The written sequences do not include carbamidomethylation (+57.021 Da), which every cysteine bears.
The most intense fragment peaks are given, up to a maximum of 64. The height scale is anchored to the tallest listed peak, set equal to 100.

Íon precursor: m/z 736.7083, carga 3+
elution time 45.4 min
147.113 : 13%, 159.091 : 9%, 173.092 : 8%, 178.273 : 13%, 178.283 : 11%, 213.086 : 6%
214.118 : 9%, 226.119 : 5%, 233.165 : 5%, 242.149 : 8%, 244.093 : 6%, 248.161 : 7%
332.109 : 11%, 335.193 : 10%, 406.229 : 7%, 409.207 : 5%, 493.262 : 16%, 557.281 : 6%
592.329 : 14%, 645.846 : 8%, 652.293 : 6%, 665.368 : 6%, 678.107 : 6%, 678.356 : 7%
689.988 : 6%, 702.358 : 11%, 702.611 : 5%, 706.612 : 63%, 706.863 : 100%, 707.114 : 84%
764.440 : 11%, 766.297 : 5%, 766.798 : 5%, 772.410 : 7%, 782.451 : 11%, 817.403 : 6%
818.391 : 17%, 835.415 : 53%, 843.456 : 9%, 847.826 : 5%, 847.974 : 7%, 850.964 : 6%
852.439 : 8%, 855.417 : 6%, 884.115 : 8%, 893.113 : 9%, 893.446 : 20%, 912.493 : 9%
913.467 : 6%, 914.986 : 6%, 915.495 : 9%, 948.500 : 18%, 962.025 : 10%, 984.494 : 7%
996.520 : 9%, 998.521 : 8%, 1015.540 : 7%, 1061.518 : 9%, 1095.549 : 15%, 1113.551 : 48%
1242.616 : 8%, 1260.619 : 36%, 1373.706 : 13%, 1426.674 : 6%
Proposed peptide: EANIRVVSEDFLQDVSASTK [confident]
Modified residues: none | Observed mass: 2207.103 Da
Fragment ions: 835.415 = y8 | 1113.551 = b10 | 1260.619 = b11 | 948.500 = y9 | 818.391 = y8-NH3 | 493.262 = y5 | 592.329 = y6 | 147.113 = y1 | 1373.706 = b12 | 764.440 = b7-H2O | 782.451 = b7 | 332.109 = int(SED) | 335.193 = y3 | 998.521 = b9 | 173.092 = a2 | 242.149 = int(LQ) | 1242.616 = b11-H2O | 248.161 = y2 | 406.229 = y4 | 678.356 = b12-H2O(2+) | 557.281 = b10(2+) | 817.403 = y8-H2O | 1426.674 = y13 | 244.093 = int(QD) | 665.368 = b6-H2O | 409.207 = y8-H2O(2+)

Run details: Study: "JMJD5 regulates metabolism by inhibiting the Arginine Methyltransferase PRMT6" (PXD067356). The study's record names Homo sapiens and Mus musculus. Recorded for this sample: genotype: JMJD5 wild type. Digestion: trypsin. The measurements used Orbitrap Fusion Lumos as the mass spectrometer and HCD for fragmentation.